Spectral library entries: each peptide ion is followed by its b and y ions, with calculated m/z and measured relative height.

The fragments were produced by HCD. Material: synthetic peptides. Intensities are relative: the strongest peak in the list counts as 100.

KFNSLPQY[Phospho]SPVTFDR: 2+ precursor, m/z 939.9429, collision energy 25
175.119 9 y1
276.171 3 b2
290.146 3 y2
390.214 3 b3
477.246 4 b4
538.262 8 y4
590.330 52 b5
645.282 9 y10^2+
734.383 7 y6
821.415 4 y7
875.895 3 y14^2+
1289.556 100 y10
1341.624 8 b11
1402.640 4 y11
1489.672 4 y12

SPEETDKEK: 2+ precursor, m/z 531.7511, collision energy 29
147.113 10 y1
185.092 25 b2
276.155 6 y2
314.135 12 b3
404.250 15 y3
439.709 11 y7^2+
443.177 8 b4
488.235 100 y8^2+
519.277 6 y4
620.325 18 y5
659.252 8 b6
749.368 25 y6
878.410 38 y7
916.389 9 b8
975.463 2 y8

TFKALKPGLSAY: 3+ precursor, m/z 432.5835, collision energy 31
182.081 100 y1
249.123 11 b2
253.118 8 y2
377.218 4 b3
422.258 1 b8^2+
448.255 16 b4
478.800 2 b9^2+
522.316 3 b10^2+
557.835 4 b11^2+
561.340 14 b5
607.309 2 y6
689.434 3 b6

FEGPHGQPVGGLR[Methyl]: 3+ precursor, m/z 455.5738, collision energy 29
189.135 9 y1
277.118 15 b2
302.219 2 y2
306.695 16 y6^2+
359.240 5 y3
377.169 12 b7^2+
399.235 7 y8^2+
416.262 100 y4
425.696 9 b8^2+
467.764 23 y9^2+
515.330 16 y5
516.291 3 y10^2+
544.802 41 y11^2+
609.323 17 y12^2+
612.383 45 y6
625.273 3 b6
740.441 5 y7
753.331 46 b7
797.463 18 y8
934.522 5 y9

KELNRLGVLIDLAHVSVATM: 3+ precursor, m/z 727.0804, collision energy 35
150.058 100 y1
251.106 80 y2
258.145 11 b2
322.143 6 y3
406.243 7 b7^2+
455.777 22 b8^2+
512.319 36 b9^2+
568.861 9 b10^2+
626.375 39 b11^2+
682.917 28 b12^2+
718.435 59 b13^2+
786.965 70 b14^2+
836.499 44 b15^2+
880.015 38 b16^2+
910.547 18 b8
929.549 17 b17^2+
965.068 34 b18^2+
1015.591 9 b19^2+
1023.631 11 b9
1043.519 7 y10
1251.742 14 b11
1435.863 18 b13

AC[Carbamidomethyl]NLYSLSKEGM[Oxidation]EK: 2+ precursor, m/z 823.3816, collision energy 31
147.113 10 y1
232.075 96 b2
276.155 4 y2
346.118 88 b3
459.202 61 b4
480.212 29 y4
594.284 19 y10^2+
609.255 21 y5
622.265 11 b5
650.826 10 y11^2+
707.848 25 y12^2+
737.350 23 y6
787.863 12 y13^2+
824.382 57 y7
937.466 30 y8
1024.498 100 y9
1166.551 4 b10
1187.561 93 y10
1223.573 3 b11
1300.645 14 y11
1414.688 16 y12

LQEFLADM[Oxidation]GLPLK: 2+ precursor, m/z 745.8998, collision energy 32
147.113 15 y1
242.150 92 b2
260.197 7 y2
357.250 100 y3
371.193 39 b3
470.334 5 y4
518.261 10 b4
527.355 10 y5
631.345 3 b5
674.391 16 y6
789.417 18 y7
860.455 41 y8
973.539 25 y9
1021.466 2 b9
1120.607 21 y10
1249.650 31 y11

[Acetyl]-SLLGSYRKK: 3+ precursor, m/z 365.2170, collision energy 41
147.113 12 y1
243.134 3 b2
275.208 10 y2
297.690 5 y4^2+
341.206 17 y5^2+
369.716 24 y6^2+
426.259 9 y7^2+
431.309 11 y3
594.372 27 y4
681.404 22 y5
738.426 100 y6
851.510 11 y7

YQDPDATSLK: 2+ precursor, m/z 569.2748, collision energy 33
147.113 9 y1
260.197 4 y2
292.129 26 b2
347.229 12 y3
366.200 10 y7^2+
407.156 15 b3
448.277 13 y4
519.314 21 y5
634.341 10 y6
731.393 100 y7
846.420 70 y8
974.479 5 y9